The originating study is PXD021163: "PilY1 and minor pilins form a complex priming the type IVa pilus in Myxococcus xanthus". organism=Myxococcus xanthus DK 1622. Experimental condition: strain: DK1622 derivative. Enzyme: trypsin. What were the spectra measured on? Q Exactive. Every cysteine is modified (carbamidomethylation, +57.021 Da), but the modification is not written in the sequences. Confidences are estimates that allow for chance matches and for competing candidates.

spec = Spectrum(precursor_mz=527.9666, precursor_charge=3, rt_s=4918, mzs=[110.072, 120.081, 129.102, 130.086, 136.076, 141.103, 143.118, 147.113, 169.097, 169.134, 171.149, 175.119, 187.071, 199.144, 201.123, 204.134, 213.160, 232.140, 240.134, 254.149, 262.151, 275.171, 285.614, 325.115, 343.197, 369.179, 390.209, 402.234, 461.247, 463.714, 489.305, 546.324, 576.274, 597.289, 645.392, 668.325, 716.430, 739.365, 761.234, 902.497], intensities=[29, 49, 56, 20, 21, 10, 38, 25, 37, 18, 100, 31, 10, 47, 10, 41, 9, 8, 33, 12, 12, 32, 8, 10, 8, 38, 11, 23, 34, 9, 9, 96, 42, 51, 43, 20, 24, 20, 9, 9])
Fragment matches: 129.102 is y1-18, 130.086 is y1-17, 141.103 is int. PA-28, 147.113 is y1, 169.097 is int. PA, 171.149 is a2, 187.071 is int. DA, 199.144 is b2, 204.134 is y2, 240.134 is int. PAA, 275.171 is y3, 343.197 is int. GTLA, 369.179 is int. PAAE, 489.305 is y5, 546.324 is y6, 597.289 is int. PAAELD, 645.392 is y7, 716.430 is y8, 902.497 is y10
Peptide matches:
1. VVPAAELDAAVGTLAGK 99%
Modified residues: none; Molecular formula: C70H120N18O23; Calculated monoisotopic mass: 1580.8774 Da; Explained intensity: 62%; Backbone bonds with an ion: 9 of 16; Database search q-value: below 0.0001; Observed mass: 1580.878 Da